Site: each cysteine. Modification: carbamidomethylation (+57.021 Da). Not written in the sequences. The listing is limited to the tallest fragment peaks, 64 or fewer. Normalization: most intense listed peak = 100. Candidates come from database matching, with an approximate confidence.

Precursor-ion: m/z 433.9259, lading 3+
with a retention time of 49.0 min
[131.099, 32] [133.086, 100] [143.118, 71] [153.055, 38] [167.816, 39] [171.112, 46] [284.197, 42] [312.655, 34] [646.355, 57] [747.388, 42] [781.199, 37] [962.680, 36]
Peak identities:
y8 646.355
y9 +T 747.388
b2 +GL 171.112
a2 143.118
internal LVA 284.197
Call: GLVALVTGGASGLGK
Posterior probability: 60%

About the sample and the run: Organism of origin: Caenorhabditis elegans. Conditions of this sample: material: embryos; treatment: heat stress (26 °C); extract: GFP-Trap immunoprecipitation. Peptides were produced with trypsin as the protease. The instrument was Orbitrap Exploris 480, and the fragmentation method was HCD.